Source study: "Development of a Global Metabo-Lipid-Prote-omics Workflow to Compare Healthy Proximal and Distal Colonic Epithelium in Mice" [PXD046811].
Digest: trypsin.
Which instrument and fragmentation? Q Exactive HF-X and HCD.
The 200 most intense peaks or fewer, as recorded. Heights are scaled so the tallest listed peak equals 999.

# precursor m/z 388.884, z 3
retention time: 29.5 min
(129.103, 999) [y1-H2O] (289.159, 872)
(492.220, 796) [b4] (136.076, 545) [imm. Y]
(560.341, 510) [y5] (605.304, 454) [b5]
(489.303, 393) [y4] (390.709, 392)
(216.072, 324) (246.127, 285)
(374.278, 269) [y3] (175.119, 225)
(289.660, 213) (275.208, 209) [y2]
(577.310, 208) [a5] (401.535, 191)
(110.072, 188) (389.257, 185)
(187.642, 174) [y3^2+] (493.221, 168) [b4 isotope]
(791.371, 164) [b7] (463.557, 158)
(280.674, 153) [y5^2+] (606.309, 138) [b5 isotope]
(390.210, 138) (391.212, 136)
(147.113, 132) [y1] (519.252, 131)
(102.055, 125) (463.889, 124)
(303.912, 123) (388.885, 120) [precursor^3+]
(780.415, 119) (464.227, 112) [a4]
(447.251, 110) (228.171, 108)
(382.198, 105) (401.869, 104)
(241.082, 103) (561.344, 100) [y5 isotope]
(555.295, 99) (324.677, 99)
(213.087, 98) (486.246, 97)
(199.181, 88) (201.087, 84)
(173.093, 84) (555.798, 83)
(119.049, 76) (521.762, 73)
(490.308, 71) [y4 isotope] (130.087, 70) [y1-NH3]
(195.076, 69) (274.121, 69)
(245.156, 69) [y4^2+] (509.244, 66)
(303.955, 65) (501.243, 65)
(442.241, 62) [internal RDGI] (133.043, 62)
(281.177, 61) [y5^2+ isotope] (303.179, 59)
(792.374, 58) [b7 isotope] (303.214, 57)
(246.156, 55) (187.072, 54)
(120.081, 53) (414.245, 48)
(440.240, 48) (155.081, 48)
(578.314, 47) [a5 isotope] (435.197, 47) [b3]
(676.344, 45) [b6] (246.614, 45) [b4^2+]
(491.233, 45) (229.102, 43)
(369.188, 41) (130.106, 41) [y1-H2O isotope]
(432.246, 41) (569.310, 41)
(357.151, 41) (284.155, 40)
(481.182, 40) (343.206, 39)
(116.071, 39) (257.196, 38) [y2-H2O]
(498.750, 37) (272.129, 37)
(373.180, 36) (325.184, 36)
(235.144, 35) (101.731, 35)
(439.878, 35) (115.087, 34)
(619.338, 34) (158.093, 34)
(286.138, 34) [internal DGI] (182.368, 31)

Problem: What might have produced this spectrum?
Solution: YRDGIADVKK (confidence 99%)

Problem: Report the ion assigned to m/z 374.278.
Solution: Ion: y3. m/z: 374.278. Corresponds to the last 3 residues (VKK), charge 1+.